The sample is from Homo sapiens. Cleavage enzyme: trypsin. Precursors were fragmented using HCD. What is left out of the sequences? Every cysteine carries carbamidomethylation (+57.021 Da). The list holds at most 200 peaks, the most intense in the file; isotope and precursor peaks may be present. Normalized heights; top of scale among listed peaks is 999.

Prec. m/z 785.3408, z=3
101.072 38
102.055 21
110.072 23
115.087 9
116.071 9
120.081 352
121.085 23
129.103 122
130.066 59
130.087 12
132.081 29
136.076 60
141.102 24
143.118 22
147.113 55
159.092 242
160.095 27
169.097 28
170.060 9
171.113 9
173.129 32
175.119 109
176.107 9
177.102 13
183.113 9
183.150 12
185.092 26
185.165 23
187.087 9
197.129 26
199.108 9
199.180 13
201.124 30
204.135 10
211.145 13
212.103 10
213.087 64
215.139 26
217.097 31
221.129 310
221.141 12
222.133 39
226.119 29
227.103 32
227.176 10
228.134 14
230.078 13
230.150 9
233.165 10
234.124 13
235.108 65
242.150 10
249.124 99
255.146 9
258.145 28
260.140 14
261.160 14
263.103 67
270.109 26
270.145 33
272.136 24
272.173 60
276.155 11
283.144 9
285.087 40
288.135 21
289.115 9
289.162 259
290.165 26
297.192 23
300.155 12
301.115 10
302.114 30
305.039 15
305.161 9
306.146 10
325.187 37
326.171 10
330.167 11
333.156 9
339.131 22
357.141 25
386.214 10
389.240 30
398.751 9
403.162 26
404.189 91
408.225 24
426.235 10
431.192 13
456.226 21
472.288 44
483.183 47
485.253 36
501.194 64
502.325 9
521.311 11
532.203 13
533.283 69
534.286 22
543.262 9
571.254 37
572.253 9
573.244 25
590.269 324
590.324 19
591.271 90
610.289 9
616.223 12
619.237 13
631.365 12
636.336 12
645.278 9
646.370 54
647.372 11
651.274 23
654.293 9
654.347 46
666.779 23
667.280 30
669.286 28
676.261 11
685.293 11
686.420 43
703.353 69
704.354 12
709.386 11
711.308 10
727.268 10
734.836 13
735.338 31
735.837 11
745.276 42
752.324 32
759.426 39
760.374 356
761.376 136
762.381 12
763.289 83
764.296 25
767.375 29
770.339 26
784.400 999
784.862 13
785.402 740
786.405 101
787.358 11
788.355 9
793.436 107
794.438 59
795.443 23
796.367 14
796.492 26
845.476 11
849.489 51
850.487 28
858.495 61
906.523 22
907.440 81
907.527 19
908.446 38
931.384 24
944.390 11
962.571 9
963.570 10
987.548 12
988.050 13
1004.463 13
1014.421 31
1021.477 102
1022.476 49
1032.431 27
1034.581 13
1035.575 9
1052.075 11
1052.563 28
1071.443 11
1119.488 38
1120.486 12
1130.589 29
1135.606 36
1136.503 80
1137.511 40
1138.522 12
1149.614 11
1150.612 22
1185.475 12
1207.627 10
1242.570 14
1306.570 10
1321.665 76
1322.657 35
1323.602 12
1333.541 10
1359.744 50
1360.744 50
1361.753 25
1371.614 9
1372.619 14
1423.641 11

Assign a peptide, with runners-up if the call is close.
FDPDGSGSPATWDNFGIWDNR, probability 0.99

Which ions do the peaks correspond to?
120.081 immonium F, 121.085 immonium F M+1, 141.102 int(PA-CO), 143.118 int(GI-CO), 159.092 immonium W, 160.095 immonium W M+1, 169.097 int(PA), 171.113 int(GI), 175.119 y1, 185.092 int(SP), 213.087 int(DP), 230.078 int(DN), 235.108 a2, 260.140 int(TW-CO), 263.103 b2, 270.109 int(PDG), 270.145 int(PAT), 272.136 y2-NH3, 288.135 int(TW), 289.115 int(GSGS), 289.162 y2, 290.165 y2 M+1, 302.114 int(WD), 357.141 int(PDGS), 403.162 int(TWD), 404.189 y3, 456.226 int(PATW), 501.194 int(PDGSGS), 532.203 b5, 571.254 int(PATWD), 572.253 int(PATWD) M+1, 573.244 y4-NH3, 590.269 y4, 591.271 y4 M+1, 619.237 b6, 676.261 b7, 685.293 int(PATWDN), 703.353 y5, 704.354 y5 M+1, 745.276 b8-H2O, 760.374 y6, 761.376 y6 M+1, 762.381 y6 M+2, 763.289 b8, 764.296 b8 M+1, 787.358 y13-H2O 2+, 796.367 y13 2+, 907.440 y7, 908.446 y7 M+1, 931.384 b10, 1004.463 y8-NH3, 1014.421 b11-H2O, 1021.477 y8, 1022.476 y8 M+1, 1032.431 b11, 1119.488 y9-NH3, 1120.486 y9-NH3 M+1, 1136.503 y9, 1137.511 y9 M+1, 1138.522 y9 M+2, 1333.541 b13, 1423.641 y11
Likely co-fragmented peptide: TFGENYVQELLEK, charge 2, m/z 785.39; its peaks: 147.113 y1, 249.124 b2, 276.155 y2, 306.146 b3, 389.240 y3, 502.325 y4, 631.365 y5, 759.426 y6, 858.495 y7, 1135.606 y9, 1321.665 y11